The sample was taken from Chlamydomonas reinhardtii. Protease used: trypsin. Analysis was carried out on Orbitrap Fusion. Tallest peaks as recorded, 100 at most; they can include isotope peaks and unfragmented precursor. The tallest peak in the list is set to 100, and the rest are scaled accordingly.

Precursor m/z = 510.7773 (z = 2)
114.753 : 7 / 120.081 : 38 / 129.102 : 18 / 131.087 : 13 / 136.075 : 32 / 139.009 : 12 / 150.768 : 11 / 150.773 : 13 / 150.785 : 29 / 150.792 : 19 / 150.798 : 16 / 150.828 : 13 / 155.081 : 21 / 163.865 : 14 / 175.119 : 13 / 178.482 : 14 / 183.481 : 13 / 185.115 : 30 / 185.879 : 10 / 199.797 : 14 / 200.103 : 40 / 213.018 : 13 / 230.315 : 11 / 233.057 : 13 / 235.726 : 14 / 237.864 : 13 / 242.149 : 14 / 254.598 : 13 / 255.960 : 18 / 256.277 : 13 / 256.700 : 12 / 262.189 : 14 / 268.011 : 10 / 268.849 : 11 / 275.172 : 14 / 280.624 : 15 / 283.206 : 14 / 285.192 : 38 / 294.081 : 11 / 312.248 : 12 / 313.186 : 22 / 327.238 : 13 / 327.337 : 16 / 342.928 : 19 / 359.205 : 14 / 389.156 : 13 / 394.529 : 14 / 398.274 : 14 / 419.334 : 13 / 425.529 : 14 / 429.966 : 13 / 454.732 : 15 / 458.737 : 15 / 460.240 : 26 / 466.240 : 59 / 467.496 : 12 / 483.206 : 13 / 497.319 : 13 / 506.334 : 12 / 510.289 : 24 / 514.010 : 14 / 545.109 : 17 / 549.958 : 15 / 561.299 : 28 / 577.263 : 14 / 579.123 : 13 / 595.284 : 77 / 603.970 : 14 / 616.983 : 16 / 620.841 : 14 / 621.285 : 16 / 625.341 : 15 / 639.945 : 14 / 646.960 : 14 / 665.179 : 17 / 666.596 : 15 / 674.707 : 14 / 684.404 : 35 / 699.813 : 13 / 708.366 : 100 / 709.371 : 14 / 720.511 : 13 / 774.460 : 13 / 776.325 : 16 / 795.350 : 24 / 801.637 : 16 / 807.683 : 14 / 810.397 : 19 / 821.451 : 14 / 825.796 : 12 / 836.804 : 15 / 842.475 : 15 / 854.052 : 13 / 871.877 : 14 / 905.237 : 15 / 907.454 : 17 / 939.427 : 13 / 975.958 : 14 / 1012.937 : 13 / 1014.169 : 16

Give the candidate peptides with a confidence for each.
AGALLEGYAR, high, 99%

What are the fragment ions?
* 136.075 = imm Y
* 175.119 = y1
* 200.103 = b3
* 242.149 = internal GAL
* 285.192 = a4
* 313.186 = b4
* 466.240 = y4
* 595.284 = y5
* 708.366 = y6
* 709.371 = y6 isotope
* 821.451 = y7

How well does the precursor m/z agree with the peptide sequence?
Since the calculated m/z is 510.7773, the error works out to +0.1 ppm.

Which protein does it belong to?
Uncharacterized protein (CHLRE_09g413650v5, A0A2K3DFV7), residues 815 to 824.

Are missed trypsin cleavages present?
No missed sites.

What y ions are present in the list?
y1, y4, y5, y6 and y7.